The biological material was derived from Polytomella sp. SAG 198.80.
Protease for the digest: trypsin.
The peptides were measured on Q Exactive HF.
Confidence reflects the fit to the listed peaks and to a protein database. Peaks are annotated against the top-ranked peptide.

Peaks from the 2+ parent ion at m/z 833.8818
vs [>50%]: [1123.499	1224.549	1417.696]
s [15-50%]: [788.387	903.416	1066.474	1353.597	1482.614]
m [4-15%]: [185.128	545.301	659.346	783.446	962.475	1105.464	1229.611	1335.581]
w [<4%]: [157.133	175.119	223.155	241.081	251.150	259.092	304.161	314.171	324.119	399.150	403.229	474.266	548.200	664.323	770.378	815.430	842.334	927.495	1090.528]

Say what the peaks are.
1123.499 y10; 1224.549 y11; 903.416 y8; 1353.597 y12; 1066.474 y9; 788.387 y7; 659.346 y6; 1335.581 y12-18; 545.301 y5; 185.128 b2; 157.133 a2; 770.378 y7-18; 474.266 y4; 259.092 internal EE; 403.229 y3; 314.171 b3; 304.161 y2; 175.119 y1; 241.081 internal EE-18

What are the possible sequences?
ALEETGYDENAAVER
Chance of being right: 99%

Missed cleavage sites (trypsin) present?
No missed cleavages.

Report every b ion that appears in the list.
b2 and b3.

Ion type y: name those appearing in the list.
y1, y2, y3, y4, y5, y6, y7, y8, y9, y10, y11 and y12.